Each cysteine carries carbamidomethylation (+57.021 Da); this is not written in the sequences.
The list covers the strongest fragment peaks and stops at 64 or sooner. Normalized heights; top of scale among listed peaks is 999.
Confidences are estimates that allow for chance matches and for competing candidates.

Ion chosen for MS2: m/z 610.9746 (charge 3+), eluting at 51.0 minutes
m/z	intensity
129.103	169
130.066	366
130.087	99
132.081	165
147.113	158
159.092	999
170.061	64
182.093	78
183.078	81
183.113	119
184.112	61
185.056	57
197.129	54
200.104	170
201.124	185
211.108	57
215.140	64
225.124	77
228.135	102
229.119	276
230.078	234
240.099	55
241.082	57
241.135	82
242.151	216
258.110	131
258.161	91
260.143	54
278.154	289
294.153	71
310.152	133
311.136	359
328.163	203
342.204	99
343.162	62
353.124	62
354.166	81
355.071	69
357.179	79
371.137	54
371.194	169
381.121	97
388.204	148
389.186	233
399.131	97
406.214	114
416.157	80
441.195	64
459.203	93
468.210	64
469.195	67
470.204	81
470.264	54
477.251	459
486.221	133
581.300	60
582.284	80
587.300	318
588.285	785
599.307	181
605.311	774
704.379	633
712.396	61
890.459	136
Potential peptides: {"LDLQEIN[+0.9840]NWVQAQMK": 0.55, "LDLQEINN[+0.9840]WVQAQMK": 0.45}
Species: Homo sapiens; Measured neutral mass: 1829.902 Da
Annotated peaks for the leading candidate: y1-18 129.103, y1-17 130.087, y1 147.113, immonium W 159.092, int(QA) 200.104, a2 201.124, b2-18 211.108, int(VQ) 228.135, b2 229.119, int(N[+0.9840]N) 230.078, int(QE-18) 240.099, int(LQ) 242.151, int(QE) 258.110, y2-18 260.143, y2 278.154, int(QAQ) 328.163, b3 342.204, int(IN[+0.9840]N) 343.162, int(DLQ) 357.179, int(LQE) 371.194, y3-18 388.204, y3-17 389.186, y3 406.214, int(N[+0.9840]NW) 416.157, int(QAQM) 459.203, b4 470.264, y4 477.251, int(DLQE) 486.221, b5-18 581.300, b5-17 582.284, y5-17 588.285, b5 599.307, y5 605.311, y6 704.379, b6 712.396, y7 890.459

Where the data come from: Origin (species): Homo sapiens. Proteins were subjected to digestion with trypsin. Fragmentation was carried out by HCD.